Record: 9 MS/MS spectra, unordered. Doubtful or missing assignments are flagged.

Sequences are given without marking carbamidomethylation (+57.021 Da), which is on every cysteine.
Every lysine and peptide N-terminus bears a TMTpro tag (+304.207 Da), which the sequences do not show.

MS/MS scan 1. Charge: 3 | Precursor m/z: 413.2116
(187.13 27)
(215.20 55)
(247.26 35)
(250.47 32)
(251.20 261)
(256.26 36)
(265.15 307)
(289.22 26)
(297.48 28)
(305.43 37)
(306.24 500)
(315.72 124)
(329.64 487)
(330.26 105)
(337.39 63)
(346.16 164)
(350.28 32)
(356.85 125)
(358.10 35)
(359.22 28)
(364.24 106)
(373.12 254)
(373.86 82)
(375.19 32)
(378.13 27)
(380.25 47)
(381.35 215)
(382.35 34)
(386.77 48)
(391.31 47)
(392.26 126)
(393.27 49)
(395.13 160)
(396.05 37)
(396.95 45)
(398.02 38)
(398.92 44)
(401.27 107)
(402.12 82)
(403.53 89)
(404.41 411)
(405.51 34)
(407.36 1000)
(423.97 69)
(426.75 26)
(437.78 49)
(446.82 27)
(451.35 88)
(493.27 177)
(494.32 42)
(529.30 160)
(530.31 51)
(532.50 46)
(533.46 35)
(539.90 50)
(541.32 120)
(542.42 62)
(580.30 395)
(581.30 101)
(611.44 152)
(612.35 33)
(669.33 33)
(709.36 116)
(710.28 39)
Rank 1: SHESFGNR
ID confidence: very likely
Modifications: only the fixed ones
Molecular formula: C46[13C]7H81N15[15N]2O17
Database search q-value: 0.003
From protein: Transient receptor potential cation channel subfamily M member 7 (TRPM7, Q96QT4)
Protein positions: 561-568
Taxon: Homo sapiens
Fragment annotation: 289.22: y2, 346.16: y3, 493.27: y4, 247.26: y4^2, 580.30: y5, 709.36: y6, 392.26: b1, 529.30: b2, 265.15: b2^2, 329.64: b3^2, 373.12: b4^2, 446.82: b5^2, 364.24: a1 or b4-18^2, 407.36: p-18^3, 494.32: y4 iso1, 530.31: b2 iso1, 581.30: y5 iso1, 710.28: y6 iso1

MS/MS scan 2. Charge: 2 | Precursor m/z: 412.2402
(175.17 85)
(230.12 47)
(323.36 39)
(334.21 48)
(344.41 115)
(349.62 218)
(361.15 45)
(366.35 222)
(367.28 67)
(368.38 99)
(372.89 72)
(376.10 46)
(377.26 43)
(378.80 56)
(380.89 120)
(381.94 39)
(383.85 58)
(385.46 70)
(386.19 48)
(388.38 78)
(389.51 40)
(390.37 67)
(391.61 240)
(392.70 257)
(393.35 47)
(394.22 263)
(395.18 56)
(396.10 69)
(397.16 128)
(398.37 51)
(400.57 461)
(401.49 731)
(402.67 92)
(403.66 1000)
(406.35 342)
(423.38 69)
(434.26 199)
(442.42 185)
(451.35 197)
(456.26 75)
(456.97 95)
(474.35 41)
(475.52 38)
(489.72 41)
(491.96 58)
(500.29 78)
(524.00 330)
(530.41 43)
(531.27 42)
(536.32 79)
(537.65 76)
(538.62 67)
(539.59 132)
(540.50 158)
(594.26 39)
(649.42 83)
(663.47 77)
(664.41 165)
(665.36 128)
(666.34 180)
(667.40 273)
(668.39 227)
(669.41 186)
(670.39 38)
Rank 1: unknown

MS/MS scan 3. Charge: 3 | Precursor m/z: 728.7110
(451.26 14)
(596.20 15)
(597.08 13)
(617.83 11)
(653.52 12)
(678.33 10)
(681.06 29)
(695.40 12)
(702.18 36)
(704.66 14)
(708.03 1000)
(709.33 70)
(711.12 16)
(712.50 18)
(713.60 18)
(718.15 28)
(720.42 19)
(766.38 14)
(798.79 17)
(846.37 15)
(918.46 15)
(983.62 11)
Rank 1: unknown

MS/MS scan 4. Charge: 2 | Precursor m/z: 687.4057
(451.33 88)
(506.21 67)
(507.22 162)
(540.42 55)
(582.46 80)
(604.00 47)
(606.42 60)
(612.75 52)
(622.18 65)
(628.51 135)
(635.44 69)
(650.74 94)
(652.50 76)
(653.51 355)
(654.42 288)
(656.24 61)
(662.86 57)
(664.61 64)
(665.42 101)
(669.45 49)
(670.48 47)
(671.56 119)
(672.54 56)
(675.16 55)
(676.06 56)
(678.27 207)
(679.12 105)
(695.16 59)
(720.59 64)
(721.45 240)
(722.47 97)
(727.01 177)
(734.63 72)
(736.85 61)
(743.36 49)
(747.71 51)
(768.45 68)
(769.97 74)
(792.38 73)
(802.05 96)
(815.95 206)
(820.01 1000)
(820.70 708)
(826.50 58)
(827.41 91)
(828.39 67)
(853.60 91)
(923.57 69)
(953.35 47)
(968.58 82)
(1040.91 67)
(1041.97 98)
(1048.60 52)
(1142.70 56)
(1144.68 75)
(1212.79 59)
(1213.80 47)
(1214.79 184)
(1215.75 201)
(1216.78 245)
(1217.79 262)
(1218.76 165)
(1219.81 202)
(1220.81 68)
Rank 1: TTVDAMK
ID confidence: very likely
Modifications: only the fixed ones
Molecular formula: C47[13C]14H106N10[15N]4O18S
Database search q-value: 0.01
From protein: Charged multivesicular body protein 5 (CHMP5, Q9NZZ3)
Protein positions: 104-110
Taxon: Homo sapiens
Fragment annotation: 451.33: y1, 582.46: y2, 653.51: y3, 768.45: y4, 968.58: y6, 507.22: b2, 606.42: b3, 721.45: b4, 792.38: b5, 923.57: b6, 635.44: y3-18, 678.27: p-18^2, 722.47: b4 iso1

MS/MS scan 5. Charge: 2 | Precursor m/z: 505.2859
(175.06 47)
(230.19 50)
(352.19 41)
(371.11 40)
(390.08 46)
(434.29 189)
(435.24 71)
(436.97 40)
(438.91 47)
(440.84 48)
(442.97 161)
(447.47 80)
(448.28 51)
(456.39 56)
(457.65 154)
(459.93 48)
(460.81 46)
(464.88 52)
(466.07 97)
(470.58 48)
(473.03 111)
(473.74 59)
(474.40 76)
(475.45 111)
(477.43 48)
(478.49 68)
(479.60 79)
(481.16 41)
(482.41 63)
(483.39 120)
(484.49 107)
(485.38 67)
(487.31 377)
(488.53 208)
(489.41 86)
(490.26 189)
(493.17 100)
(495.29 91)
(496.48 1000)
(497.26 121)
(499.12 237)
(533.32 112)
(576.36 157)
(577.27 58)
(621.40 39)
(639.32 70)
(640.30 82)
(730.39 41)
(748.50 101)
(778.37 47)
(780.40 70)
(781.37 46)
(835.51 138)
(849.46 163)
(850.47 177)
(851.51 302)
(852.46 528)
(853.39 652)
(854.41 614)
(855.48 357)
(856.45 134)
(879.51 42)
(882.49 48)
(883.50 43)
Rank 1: EVSSAGR
ID confidence: likely
Fragment annotation: 175.06: y1, 576.36: y6, 434.29: b1, 533.32: b2, 778.37: b5, 835.51: b6, 496.48: p-18^2, 435.24: b1 iso1, 577.27: y6 iso1

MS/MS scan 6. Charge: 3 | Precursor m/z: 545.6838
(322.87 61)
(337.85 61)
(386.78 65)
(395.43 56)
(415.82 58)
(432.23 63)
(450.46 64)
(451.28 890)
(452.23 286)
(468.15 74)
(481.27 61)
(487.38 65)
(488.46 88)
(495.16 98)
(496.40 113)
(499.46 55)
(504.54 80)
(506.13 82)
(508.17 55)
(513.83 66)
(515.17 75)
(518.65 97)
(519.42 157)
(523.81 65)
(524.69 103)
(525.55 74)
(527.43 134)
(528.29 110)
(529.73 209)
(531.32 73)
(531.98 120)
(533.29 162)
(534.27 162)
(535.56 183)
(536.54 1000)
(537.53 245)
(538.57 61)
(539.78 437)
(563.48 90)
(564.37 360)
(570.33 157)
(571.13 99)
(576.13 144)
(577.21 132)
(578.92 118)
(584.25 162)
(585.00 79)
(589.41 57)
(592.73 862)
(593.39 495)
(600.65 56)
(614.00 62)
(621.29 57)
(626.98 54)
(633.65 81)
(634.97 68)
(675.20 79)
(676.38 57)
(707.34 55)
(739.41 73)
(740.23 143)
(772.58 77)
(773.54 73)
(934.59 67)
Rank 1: LILQGNQIK
ID confidence: likely
Fragment annotation: 451.28: y1, 564.37: y2, 432.23: y5^2, 496.40: y6^2, 531.32: b2, 772.58: b4, 386.78: b4^2, 536.54: b7^2, 592.73: b8^2, 527.43: b7-18^2, 539.78: p-18^3, 452.23: y1 iso1

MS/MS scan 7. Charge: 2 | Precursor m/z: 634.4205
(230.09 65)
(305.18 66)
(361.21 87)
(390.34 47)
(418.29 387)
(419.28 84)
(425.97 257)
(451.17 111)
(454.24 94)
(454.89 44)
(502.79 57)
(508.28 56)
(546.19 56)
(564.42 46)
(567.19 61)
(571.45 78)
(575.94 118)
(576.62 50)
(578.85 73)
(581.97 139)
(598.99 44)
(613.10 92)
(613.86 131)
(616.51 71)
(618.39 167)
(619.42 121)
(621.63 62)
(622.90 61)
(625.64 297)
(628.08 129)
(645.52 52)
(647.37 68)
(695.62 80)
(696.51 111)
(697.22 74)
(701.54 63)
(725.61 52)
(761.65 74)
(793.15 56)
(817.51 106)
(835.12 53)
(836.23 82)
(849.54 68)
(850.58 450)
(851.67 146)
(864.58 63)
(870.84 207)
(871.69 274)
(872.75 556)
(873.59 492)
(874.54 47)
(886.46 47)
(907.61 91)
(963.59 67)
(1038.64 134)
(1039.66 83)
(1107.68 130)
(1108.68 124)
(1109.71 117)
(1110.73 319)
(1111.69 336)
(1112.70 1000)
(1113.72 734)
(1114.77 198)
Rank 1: unidentified

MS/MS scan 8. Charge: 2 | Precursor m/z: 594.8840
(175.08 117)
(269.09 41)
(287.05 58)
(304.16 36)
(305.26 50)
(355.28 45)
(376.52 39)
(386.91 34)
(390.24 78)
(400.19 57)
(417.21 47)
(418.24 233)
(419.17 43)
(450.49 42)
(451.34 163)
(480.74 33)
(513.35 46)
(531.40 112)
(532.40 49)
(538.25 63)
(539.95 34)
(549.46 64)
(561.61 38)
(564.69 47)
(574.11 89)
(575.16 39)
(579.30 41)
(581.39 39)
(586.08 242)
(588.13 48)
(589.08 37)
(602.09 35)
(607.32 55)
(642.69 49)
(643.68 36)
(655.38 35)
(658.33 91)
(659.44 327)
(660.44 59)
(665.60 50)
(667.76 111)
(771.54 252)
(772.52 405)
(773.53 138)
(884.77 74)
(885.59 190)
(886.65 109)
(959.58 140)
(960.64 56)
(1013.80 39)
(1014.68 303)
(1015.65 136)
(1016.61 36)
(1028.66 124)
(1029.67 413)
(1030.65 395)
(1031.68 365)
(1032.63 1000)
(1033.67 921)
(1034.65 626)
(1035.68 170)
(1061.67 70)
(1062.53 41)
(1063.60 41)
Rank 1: LLQIIER
ID confidence: likely
Fragment annotation: 175.08: y1, 304.16: y2, 417.21: y3, 658.33: y5, 771.54: y6, 418.24: b1, 531.40: b2, 659.44: b3, 772.52: b4, 885.59: b5, 1014.68: b6, 287.05: y2-17, 400.19: y3-17, 390.24: a1, 586.08: p-18^2, 419.17: b1 iso1, 532.40: b2 iso1, 660.44: b3 iso1, 773.53: b4 iso1, 886.65: b5 iso1, 1015.65: b6 iso1

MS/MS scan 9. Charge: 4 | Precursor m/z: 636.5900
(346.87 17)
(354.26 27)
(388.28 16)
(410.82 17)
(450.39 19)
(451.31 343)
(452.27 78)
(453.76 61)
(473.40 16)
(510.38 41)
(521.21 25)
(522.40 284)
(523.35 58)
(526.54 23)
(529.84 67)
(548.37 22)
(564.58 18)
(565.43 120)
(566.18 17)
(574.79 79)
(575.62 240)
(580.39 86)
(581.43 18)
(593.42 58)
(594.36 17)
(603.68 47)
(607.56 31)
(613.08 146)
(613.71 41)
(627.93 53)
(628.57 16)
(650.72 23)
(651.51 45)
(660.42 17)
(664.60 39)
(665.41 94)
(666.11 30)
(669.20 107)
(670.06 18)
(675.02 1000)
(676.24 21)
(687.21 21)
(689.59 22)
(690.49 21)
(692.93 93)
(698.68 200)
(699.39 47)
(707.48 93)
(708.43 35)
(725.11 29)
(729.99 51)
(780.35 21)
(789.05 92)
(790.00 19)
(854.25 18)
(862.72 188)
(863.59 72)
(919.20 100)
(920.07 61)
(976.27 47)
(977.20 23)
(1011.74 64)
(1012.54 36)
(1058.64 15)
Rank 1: not identified

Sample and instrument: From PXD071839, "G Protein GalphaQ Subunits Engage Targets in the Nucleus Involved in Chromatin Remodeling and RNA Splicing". The material is from Homo sapiens. Proximity labeling screen to identify signaling partners of the G protein alpha subunit Galphaq in HEK293A cells using TurboID fused to wild-type or constitutively active (Q209L) Galphaq, with a plasma membrane-targeted TurboID-CaaX as a non-specific control, each in triplicate. Biotinylated proteins were captured by streptavidin and quantified by TMT10plex multiplexed LC-MS/MS. Biotin labeling (500 µM, 1 h), streptavidin pulldown, on-bead trypsin digestion, TMT10plex labeling, high-pH reversed-phase fractionation into 8 fractions; nano-LC C18 on Orbitrap Fusion with multinotch SPS-MS3; Proteome Discoverer 2.4. The protein sample was treated with trypsin for digestion. How were the spectra acquired? On Orbitrap Fusion, using CID. The fragment scans are low resolution (about ±0.5 m/z).